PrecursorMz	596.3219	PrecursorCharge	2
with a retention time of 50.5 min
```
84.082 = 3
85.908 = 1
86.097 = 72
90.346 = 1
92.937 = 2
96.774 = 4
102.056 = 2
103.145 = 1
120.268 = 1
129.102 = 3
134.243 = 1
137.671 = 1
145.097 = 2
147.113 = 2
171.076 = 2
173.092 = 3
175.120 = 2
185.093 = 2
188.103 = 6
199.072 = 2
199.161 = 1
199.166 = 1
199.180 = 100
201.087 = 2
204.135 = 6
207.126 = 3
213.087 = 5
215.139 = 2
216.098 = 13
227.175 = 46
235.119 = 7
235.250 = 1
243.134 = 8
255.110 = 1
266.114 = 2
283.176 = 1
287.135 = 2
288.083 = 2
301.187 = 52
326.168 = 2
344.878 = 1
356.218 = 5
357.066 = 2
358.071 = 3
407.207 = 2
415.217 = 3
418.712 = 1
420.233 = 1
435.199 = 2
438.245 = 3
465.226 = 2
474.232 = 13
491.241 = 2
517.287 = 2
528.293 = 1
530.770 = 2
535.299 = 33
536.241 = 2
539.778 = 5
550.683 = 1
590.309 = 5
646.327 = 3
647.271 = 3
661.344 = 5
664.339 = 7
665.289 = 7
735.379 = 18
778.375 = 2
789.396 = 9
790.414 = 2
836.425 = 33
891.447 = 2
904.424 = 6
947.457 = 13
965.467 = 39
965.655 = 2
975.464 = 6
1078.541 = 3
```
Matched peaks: 84.082: imm(K-17); 86.097: imm(L/I); 102.056: imm(E); 129.102: y1-18; 145.097: int(TA-28); 147.113: y1; 173.092: int(TA); 199.180: a2; 201.087: int(AE); 204.135: y2; 207.126: int(PH-28); 215.139: int(LE-28); 227.175: b2; 235.119: int(PH); 243.134: int(LE); 283.176: y3-18; 301.187: y3; 356.218: b3; 415.217: int(LETA); 418.712: y8^2+; 420.233: y4-18; 435.199: int(AEPH); 438.245: y4; 474.232: y9-18^2+; 530.770: y10-18^2+; 535.299: y5; 539.778: y10^2+; 646.327: y6-18; 664.339: y6; 735.379: y7; 836.425: y8; 891.447: b8; 947.457: y9-18; 965.467: y9; 1078.541: y10
Proposed sequence: LLETAEPHPGK
How sure: 99%
PTMs: none; Chemical formula: C53H86N14O17; Intensity explained: 80%; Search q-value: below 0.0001; From protein: Glutamate synthase [NADPH] large chain (gltB, P09831); Residues: 1187-1197; Protein's organism: Escherichia coli; Neutral mass: 1190.629 Da; Residues the ladder does not order: none

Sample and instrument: Species in the dataset: Escherichia coli and Bacillus subtilis subsp. subtilis 6051-HGW. Digestion protease: trypsin. Spectra were recorded on Q Exactive Plus using HCD fragmentation.